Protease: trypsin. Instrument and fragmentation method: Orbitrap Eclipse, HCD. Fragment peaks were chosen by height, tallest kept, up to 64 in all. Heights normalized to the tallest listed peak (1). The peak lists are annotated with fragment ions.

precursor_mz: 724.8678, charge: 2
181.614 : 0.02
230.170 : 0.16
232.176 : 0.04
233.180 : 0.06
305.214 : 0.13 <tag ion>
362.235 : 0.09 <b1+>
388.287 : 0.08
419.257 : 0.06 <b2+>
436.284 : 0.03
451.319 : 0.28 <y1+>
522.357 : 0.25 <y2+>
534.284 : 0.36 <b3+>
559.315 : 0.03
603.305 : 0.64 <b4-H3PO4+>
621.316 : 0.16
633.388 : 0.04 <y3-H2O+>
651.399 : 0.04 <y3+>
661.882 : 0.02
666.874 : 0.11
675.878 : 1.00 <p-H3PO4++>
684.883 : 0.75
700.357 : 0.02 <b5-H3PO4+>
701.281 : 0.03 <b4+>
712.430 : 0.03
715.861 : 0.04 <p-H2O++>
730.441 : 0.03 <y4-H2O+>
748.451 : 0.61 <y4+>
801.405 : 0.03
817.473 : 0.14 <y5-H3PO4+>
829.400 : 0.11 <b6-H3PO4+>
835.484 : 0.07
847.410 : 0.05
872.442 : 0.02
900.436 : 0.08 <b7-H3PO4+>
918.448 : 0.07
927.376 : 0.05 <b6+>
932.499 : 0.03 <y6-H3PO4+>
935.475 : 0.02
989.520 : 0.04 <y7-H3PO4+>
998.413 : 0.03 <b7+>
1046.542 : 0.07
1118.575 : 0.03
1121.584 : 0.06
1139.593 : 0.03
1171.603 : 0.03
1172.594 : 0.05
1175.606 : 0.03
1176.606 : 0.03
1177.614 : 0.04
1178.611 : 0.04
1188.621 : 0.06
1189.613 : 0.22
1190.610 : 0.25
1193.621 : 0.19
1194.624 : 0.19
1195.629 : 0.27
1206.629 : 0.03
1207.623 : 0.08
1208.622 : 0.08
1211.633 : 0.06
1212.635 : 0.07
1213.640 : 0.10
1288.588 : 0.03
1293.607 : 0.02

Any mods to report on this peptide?
Yes, specifically a TMTpro tag on the N-terminus, phosphorylation on S4 and a TMTpro tag on K8.

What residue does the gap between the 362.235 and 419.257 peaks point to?
The two peaks differ by 57.022; this matches glycine (G), residue mass 57.021.

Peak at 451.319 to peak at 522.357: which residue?
Taking the difference yields 71.038, in agreement with alanine (A), residue mass 71.037.

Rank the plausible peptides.
[TMTpro]-GGDS[Phospho]PEAK[TMTpro] (prob. 0.99)

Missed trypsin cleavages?
The peptide contains none.

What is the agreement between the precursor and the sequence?
The error is +0.4 ppm, given a calculated m/z of 724.8675.

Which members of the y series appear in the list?
y1, y2, y3 and y4.